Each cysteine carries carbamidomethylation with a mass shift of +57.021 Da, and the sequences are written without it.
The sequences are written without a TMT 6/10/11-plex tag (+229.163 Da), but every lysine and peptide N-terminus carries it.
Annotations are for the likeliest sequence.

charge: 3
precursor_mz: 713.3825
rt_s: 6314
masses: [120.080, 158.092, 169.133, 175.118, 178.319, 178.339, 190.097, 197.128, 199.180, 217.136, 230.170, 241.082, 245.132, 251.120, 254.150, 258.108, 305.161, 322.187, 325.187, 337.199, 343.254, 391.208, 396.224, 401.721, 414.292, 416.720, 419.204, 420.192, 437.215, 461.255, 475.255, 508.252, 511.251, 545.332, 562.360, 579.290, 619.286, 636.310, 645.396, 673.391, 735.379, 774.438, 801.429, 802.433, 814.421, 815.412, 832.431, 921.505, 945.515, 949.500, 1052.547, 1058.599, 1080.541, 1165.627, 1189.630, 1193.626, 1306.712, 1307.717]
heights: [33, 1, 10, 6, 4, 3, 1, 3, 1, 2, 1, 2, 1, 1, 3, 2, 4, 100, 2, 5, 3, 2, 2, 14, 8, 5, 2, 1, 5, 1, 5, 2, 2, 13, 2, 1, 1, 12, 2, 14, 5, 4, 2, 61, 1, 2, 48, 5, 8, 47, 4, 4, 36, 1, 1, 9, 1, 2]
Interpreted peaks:
322.187: y2
802.433: b5
832.431: y8
949.500: b6
1080.541: b7
120.080: imm. F
673.391: b4
545.332: b3
636.310: y6
169.133: internal-PV-CO
1193.626: b8
414.292: b2
945.515: y9
175.118: y1
416.720: y8 2+
735.379: y7
437.215: y3
921.505: a6
774.438: a5
1058.599: y10
305.161: y2-NH3
1052.547: a7
197.128: internal-PV
254.150: internal-PVG
343.254: b1
217.136: internal-MI-CO
419.204: y3-H2O
325.187: internal-PVGA
815.412: y8-NH3
258.108: internal-QE
511.251: internal-PVGAAN(deam)
396.224: internal-PVGAA
508.252: y4
645.396: a4
1165.627: a8
420.192: y3-NH3
1189.630: y11
230.170: cleaved tag
158.092: y1-NH3
579.290: y5
1306.712: b9
245.132: internal-MI
619.286: y6-NH3
Shortlist:
1) LAMQEFMILPVGAAN(deam)FR (99%)
Modifications: deamidation on N15
Elemental formula: C95[13C]4H157N22[15N]O25S2
Cleavages seen: 16 of 16
From protein: Alpha-enolase (ENO1, P06733)
Position in protein: 163-179
Measured neutral mass: 2137.126 Da

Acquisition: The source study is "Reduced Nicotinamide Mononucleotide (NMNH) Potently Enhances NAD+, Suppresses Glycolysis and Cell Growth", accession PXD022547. Origin (species): Homo sapiens. Conditions of this sample: material: cultured cells. Protease: trypsin. The instrument in this experiment was Orbitrap Fusion Lumos; ions were fragmented by HCD.